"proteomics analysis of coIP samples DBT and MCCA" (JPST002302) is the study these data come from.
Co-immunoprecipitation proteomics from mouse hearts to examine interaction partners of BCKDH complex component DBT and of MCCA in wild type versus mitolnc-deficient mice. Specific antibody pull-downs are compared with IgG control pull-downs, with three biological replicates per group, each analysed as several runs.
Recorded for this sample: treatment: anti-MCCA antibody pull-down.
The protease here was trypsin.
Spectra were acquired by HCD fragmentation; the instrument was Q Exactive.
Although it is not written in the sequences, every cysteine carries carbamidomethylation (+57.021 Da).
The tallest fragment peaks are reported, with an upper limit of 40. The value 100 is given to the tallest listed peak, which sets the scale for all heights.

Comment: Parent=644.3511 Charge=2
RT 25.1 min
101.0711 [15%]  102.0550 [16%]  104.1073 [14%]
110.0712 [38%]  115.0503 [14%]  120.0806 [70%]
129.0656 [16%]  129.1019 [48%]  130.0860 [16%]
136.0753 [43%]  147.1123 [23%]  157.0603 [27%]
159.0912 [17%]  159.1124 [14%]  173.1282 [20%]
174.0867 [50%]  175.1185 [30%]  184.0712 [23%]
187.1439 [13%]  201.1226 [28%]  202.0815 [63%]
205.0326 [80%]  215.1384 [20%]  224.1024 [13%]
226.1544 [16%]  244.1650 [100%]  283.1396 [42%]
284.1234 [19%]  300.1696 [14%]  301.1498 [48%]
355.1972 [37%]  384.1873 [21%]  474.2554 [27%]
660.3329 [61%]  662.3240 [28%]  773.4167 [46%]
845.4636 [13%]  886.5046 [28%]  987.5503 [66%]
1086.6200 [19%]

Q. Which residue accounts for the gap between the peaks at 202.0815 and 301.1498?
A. The gap amounts to 99.0683; the matching residue is valine (V) at residue mass 99.0684.

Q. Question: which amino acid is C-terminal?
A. K, lysine.

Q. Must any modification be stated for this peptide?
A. Nope.

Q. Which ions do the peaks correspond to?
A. 147.1123 [y1], 244.1650 [y2], 474.2554 [y4], 660.3329 [y5], 773.4167 [y6], 886.5046 [y7], 987.5503 [y8], 1086.6200 [y9], 202.0815 [b2], 301.1498 [b3], 129.1019 [y1-H2O], 130.0860 [y1-NH3], 226.1544 [y2-H2O], 355.1972 [y3-H2O], 184.0712 [b2-H2O], 283.1396 [b3-H2O], 284.1234 [b3-NH3], 384.1873 [b4-H2O], 174.0867 [a2], 173.1282 [int VT-CO], 187.1439 [int TL-CO], 201.1226 [int VT], 215.1384 [int TL], 300.1696 [int IW], 102.0550 [immonium E], 159.0912 [immonium W]

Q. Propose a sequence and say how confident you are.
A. NSVTLIWTEPK [0.99]

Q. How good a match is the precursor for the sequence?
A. The calculated m/z is 644.3508, so the error is +0.5 ppm.

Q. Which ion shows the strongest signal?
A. The peak at m/z 244.1650 is y2: the last 2 residues (PK), charge 1+.